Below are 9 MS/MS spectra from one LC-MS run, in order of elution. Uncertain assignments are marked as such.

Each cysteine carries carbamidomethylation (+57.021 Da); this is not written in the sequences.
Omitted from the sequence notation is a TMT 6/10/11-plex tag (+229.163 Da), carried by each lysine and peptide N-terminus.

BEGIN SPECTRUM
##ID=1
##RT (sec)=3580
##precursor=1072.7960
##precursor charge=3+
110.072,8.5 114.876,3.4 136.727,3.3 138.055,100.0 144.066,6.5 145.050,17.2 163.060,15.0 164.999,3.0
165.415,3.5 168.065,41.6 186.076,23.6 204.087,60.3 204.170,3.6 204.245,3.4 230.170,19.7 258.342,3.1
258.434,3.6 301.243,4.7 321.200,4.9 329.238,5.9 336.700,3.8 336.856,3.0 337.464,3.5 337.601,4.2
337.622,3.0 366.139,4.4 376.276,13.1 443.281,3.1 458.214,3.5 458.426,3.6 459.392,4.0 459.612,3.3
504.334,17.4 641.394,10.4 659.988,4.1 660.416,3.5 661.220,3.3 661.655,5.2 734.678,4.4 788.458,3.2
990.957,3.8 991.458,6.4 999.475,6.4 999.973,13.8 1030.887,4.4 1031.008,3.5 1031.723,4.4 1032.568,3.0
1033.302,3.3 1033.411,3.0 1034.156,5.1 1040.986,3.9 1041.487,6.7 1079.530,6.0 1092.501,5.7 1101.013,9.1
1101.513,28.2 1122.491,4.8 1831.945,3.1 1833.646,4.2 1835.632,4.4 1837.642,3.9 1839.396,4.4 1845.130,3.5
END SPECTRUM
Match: unidentified

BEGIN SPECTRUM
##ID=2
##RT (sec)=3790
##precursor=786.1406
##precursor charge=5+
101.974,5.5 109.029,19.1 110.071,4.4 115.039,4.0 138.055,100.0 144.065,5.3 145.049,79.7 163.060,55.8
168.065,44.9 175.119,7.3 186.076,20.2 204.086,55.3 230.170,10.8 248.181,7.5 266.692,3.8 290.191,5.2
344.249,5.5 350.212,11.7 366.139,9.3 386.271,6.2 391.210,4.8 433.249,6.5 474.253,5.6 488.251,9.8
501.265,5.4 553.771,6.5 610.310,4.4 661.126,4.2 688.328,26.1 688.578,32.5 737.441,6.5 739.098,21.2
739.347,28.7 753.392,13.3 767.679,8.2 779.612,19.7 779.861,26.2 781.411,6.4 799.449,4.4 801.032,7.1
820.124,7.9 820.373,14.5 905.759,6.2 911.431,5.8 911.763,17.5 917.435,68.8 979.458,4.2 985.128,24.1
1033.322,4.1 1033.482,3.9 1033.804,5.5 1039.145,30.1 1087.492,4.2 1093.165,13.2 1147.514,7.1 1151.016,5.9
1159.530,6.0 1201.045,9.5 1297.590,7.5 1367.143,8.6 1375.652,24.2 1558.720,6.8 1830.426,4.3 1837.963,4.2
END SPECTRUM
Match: not identified

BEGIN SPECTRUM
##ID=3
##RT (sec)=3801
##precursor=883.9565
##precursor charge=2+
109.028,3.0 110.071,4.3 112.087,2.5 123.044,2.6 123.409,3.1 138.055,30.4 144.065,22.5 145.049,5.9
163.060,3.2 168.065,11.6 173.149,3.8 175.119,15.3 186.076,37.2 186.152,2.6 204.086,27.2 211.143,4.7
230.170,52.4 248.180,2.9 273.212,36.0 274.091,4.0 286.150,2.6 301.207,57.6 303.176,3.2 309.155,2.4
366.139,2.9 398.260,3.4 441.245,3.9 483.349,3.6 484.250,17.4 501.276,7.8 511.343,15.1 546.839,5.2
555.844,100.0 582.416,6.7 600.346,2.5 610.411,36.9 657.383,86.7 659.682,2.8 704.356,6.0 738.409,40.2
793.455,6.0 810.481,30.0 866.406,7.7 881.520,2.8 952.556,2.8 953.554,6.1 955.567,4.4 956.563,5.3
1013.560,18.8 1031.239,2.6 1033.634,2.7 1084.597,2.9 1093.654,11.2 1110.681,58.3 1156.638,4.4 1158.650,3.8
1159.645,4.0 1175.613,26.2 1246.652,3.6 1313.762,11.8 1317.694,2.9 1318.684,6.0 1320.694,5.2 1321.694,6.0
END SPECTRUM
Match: APLVPT[Glycan:O-HexNAc1Hex1NeuAc1]QR
P(correct): 0.90
Alternatives: none close
Modified residues: O-linked sugar of composition HexNAc1Hex1NeuAc1 on T6 | Taxon: Mus musculus | Order not fixed by the main ion series: P5-T6
Labelled peaks: 112.09 = R-NH3 immonium, 138.06 = oxonium HexNAc fragment, 144.07 = oxonium HexNAc fragment, 168.07 = oxonium HexNAc-2H2O, 175.12 = y1, 186.08 = oxonium HexNAc-H2O, 204.09 = oxonium HexNAc, 211.14 = int. PL, 230.17 = cleaved tag, 273.21 = a1, 274.09 = oxonium NeuAc-H2O, 286.15 = y2-NH3, 301.21 = b1, 303.18 = y2, 366.14 = oxonium HexHexNAc, 398.26 = b2, 483.35 = a3, 484.25 = y4-NH3, 501.28 = y4, 511.34 = b3, 555.84 = Y0++, 582.42 = a4, 600.35 = y5, 610.41 = b4, 657.38 = Y1++, 793.46 = y7-NH3, 810.48 = y7, 1110.68 = Y0, 1313.76 = Y1

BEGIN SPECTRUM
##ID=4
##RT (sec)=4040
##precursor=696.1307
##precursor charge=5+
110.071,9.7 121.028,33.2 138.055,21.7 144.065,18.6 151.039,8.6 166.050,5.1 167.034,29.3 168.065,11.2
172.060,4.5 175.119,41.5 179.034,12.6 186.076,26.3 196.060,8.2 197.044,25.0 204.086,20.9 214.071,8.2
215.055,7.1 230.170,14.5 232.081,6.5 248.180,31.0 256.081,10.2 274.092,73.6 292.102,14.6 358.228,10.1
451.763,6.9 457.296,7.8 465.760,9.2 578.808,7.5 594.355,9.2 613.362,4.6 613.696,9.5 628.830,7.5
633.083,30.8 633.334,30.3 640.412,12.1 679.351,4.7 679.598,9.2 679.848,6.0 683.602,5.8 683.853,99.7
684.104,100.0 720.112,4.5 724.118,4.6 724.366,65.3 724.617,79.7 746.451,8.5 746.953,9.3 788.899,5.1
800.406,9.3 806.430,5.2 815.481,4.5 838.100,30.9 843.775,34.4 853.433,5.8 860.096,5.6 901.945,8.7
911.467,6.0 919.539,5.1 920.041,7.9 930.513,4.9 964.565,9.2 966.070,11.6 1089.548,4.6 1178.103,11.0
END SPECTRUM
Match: no confident match

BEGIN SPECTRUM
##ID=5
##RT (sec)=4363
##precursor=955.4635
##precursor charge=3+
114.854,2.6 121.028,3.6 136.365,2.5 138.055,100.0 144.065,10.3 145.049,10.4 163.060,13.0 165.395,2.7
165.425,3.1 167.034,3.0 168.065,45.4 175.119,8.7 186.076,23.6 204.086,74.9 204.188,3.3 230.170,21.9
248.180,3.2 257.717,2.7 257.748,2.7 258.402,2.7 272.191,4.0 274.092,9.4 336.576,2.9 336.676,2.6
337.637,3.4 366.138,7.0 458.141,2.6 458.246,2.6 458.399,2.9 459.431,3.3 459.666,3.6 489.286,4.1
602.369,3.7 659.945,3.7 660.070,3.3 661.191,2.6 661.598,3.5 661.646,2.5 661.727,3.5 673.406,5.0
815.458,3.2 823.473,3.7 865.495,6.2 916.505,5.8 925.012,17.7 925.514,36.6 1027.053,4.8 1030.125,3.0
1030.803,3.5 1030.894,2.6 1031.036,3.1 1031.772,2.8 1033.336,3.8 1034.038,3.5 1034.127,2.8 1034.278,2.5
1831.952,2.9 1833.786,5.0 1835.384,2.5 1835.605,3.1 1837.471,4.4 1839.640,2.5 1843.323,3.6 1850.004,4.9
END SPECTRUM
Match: TGTIAIQN[Glycan:HexNAc2Hex5]TTQLR picked at isotope +2
P(correct): 0.90
Alternatives: none close
Modified residues: an N-glycan of composition HexNAc2Hex5 on N8 | Taxon: Mus musculus | Order not fixed by the main ion series: T1-T3, I6-L12
Labelled peaks: 138.06 = oxonium HexNAc fragment, 144.07 = oxonium HexNAc fragment, 168.07 = oxonium HexNAc-2H2O, 175.12 = y1, 186.08 = oxonium HexNAc-H2O, 204.09 = oxonium HexNAc, 230.17 = cleaved tag, 366.14 = oxonium HexHexNAc, 489.29 = b3, 602.37 = b4, 673.41 = b5, 823.47 = Y0++, 925.01 = Y1++, 925.51 = Y1++ M+1

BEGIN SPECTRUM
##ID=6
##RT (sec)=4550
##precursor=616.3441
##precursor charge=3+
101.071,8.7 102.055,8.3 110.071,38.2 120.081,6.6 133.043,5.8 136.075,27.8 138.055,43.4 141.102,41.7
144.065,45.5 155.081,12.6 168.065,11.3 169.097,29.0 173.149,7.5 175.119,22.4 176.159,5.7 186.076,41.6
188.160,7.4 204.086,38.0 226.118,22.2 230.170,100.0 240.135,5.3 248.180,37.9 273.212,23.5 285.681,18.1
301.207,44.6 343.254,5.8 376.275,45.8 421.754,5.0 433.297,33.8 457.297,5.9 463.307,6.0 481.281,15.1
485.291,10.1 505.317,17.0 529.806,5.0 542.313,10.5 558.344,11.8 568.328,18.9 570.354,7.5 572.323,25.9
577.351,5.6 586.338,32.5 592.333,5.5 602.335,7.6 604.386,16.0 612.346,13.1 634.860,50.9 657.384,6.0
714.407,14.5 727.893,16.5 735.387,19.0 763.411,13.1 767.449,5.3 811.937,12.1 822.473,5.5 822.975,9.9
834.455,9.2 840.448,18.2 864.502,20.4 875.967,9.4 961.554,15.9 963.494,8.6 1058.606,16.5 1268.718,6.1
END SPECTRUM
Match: APSTPPPYVEK with O-linked sugar of composition HexNAc1 (+203.079 Da); the site is not settled
P(correct): 0.90
Alternatives: none close
Labelled peaks: 102.06 = E immonium, 136.08 = Y immonium, 138.06 = oxonium HexNAc fragment, 144.07 = oxonium HexNAc fragment, 168.07 = oxonium HexNAc-2H2O, 186.08 = oxonium HexNAc-H2O, 204.09 = oxonium HexNAc, 230.17 = cleaved tag, 273.21 = a1, 301.21 = b1, 376.28 = y1, 457.30 = a3, 481.28 = y6++, 485.29 = b3, 505.32 = y2, 529.81 = y7++, 558.34 = a4, 568.33 = b4-H2O, 586.34 = b4, 604.39 = y3, 767.45 = y4, 822.47 = Y0++, 822.98 = Y0++ M+1, 864.50 = y5, 961.55 = y6, 1058.61 = y7

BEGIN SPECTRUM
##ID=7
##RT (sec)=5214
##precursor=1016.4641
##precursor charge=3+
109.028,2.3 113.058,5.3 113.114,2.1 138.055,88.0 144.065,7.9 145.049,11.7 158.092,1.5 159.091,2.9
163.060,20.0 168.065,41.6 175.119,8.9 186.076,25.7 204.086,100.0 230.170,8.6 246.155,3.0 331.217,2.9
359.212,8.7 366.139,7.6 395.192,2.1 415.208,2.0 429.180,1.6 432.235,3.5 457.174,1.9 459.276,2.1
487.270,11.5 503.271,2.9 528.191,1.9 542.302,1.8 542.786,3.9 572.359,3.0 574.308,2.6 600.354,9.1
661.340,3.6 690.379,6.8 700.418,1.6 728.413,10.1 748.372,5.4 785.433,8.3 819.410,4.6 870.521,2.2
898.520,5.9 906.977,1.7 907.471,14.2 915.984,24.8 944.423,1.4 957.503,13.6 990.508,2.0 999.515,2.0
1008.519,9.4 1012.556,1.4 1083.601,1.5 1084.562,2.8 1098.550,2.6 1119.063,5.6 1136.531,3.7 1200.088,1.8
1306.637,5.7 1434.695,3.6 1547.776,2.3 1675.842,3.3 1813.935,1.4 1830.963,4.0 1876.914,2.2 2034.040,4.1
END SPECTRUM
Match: EQLQGIN[Glycan:HexNAc2Hex5]ASSAAWAR
P(correct): 0.90
Alternatives: none close
Modified residues: an N-glycan of composition HexNAc2Hex5 on N7 | Order not fixed by the main ion series: none
Labelled peaks: 138.06 = oxonium HexNAc fragment, 144.07 = oxonium HexNAc fragment, 158.09 = y1-NH3, 159.09 = W immonium, 168.07 = oxonium HexNAc-2H2O, 175.12 = y1, 186.08 = oxonium HexNAc-H2O, 204.09 = oxonium HexNAc, 230.17 = cleaved tag, 246.16 = y2, 331.22 = a1, 359.21 = b1, 366.14 = oxonium HexHexNAc, 415.21 = y3-NH3, 432.24 = y3, 459.28 = a2, 487.27 = b2, 503.27 = y4, 528.19 = oxonium Hex2HexNAc, 572.36 = a3, 574.31 = y5, 600.35 = b3, 661.34 = y6, 700.42 = a4, 728.41 = b4, 748.37 = y7, 785.43 = b5, 819.41 = y8, 870.52 = a6, 898.52 = b6, 915.98 = Y0++, 1012.56 = b7, 1083.60 = b8, 1119.06 = Y2++, 1200.09 = Y3++, 1830.96 = Y0, 2034.04 = Y1

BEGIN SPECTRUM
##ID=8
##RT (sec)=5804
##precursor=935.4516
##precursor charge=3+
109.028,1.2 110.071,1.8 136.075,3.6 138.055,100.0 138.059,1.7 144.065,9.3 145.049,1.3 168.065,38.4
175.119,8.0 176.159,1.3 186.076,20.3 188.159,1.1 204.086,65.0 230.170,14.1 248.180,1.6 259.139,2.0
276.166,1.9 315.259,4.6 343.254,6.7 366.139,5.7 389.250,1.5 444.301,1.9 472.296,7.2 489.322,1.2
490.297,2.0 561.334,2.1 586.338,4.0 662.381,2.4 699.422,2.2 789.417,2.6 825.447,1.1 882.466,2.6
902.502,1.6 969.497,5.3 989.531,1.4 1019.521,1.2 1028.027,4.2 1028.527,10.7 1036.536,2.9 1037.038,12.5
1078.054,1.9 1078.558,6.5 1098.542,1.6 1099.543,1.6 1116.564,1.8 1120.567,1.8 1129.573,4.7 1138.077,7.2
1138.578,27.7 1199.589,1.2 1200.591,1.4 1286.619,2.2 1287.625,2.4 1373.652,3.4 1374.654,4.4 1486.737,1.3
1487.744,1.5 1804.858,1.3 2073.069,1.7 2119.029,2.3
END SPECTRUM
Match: LEN[Glycan:HexNAc2Hex2]LSSTESGYTATLTR picked at isotope +2
P(correct): 0.90
Alternatives: none close
Modified residues: an N-glycan of composition HexNAc2Hex2 on N3 | Taxon: Mus musculus | Order not fixed by the main ion series: none
Labelled peaks: 136.08 = Y immonium, 138.06 = oxonium HexNAc fragment, 144.07 = oxonium HexNAc fragment, 168.07 = oxonium HexNAc-2H2O, 175.12 = y1, 186.08 = oxonium HexNAc-H2O, 204.09 = oxonium HexNAc, 230.17 = cleaved tag, 259.14 = y2-NH3, 276.17 = y2, 315.26 = a1, 343.25 = b1, 366.14 = oxonium HexHexNAc, 389.25 = y3, 444.30 = a2, 472.30 = b2, 490.30 = y4, 561.33 = y5, 586.34 = b3, 662.38 = y6, 699.42 = b4, 825.45 = y7, 882.47 = y8, 969.50 = y9, 1036.54 = Y0++, 1037.04 = Y0++ M+1, 1098.54 = y10, 1099.54 = y10 M+1, 1138.08 = Y1++, 1138.58 = Y1++ M+1, 1199.59 = y11, 1200.59 = y11 M+1, 1286.62 = y12, 1287.63 = y12 M+1, 1373.65 = y13, 1374.65 = y13 M+1, 1486.74 = y14, 1487.74 = y14 M+1

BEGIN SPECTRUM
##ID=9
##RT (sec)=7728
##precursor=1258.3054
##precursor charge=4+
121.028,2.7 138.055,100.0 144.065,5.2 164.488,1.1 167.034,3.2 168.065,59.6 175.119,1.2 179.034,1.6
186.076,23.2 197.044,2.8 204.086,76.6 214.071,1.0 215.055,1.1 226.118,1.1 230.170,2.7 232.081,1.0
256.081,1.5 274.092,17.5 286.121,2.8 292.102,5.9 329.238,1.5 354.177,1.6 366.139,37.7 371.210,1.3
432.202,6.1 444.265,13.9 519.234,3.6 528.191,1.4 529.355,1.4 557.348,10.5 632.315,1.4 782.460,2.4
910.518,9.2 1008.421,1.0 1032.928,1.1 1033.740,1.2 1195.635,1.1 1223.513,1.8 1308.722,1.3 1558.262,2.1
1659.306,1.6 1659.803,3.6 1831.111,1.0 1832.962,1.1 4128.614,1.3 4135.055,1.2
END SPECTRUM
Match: no reliable match

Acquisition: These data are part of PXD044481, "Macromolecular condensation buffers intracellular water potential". Species sampled: Mus musculus. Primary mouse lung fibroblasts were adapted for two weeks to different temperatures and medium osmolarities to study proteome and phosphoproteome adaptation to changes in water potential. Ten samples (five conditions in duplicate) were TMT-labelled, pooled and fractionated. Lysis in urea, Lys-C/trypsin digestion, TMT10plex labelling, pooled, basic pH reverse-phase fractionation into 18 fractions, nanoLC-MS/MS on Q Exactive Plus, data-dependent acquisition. Recorded for this sample: material: primary lung fibroblasts; tmt channels: control, hypoosmotic, hyperosmotic, low temperature, high temperature (duplicates) mixed in one run. Digested with trypsin. MS/MS fragmentation: HCD.